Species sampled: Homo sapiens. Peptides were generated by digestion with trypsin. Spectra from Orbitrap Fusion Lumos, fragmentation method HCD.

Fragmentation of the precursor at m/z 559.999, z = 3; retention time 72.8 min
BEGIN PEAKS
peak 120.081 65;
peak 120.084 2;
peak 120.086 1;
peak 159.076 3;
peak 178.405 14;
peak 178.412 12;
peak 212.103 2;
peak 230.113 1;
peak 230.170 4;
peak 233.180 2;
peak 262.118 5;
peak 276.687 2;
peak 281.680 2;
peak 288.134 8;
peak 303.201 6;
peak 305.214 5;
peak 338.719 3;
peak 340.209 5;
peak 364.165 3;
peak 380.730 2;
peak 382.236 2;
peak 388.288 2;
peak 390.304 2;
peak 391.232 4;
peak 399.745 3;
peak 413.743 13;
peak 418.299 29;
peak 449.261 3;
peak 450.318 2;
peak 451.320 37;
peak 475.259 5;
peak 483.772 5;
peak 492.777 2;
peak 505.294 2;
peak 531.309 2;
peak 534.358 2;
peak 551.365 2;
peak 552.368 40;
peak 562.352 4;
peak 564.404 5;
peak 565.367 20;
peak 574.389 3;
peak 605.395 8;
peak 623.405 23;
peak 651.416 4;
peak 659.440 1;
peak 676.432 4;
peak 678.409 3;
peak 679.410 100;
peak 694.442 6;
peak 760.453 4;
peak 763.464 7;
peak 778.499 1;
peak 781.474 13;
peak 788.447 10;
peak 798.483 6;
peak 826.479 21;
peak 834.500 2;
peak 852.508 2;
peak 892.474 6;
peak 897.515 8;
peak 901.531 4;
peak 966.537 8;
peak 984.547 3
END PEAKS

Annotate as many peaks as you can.
- 451.32: y1 +K(+304.21)
- 552.37: y2 +T
- 276.69: y2++
- 623.41: y3 +A
- 694.44: y4 +A
- 781.47: y5 +S
- 852.51: y6 +A
- 418.30: b1 +(+304.21)-L
- 565.37: b2 +F
- 679.41: b3 +N
- 826.48: b4 +F
- 897.52: b5 +A
- 984.55: b6 +S
- 534.36: y2-H2O
- 605.40: y3-H2O
- 303.20: y3-H2O++
- 676.43: y4-H2O
- 338.72: y4-H2O++
- 763.46: y5-H2O
- 382.24: y5-H2O++
- 834.50: y6-H2O
- 966.54: b6-H2O
- 390.30: a1
- 651.42: a3
- 798.48: a4
- 159.08: int AS
- 212.10: int ASA-H2O
- 230.11: int ASA
- 262.12: int FN
- 120.08: imm. F
- 305.21: intact tag

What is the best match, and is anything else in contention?
(+304.21)-LFNFASAATK(+304.21) (0.99)

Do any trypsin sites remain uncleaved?
Count: 0.

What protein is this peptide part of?
Synapse-associated protein 1 (SYAP1, Q96A49), residues 61 to 70.

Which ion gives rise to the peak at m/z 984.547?
Peak at m/z 984.547, assigned b6: the first 6 residues (LFNFAS), charge 1+.